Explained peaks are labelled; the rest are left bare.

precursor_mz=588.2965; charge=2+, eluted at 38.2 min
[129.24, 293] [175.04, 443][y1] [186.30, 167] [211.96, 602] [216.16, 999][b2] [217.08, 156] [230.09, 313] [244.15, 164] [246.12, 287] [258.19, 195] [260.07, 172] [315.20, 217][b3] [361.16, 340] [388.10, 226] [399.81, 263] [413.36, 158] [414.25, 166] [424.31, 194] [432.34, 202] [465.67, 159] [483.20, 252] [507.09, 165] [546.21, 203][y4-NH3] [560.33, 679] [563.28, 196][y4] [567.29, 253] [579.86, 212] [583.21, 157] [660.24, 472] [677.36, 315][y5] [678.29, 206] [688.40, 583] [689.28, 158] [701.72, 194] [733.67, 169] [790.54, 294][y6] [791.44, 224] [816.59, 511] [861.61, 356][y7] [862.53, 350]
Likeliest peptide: TNVALNC(+57.02)IDR
Certainty: 99%
Alternatives: none found
Calculated mass: 1174.5765 Da; Error: +1.7 ppm; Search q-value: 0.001; Protein match: Acetyl-coenzyme A synthetase (acsA, A9W5V0); Position in protein: 74-83; Precursor neutral mass: 1174.578 Da; Order not shown by the fragments: T1-N2, C7-D9

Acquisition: Taxon: Methylorubrum extorquens PA1. The sample: strain: PA1; material: bacterial cells. Enzyme: trypsin. Run on Orbitrap Fusion, fragmented with HCD. Fragment masses are of low resolution, good to about 0.5 m/z.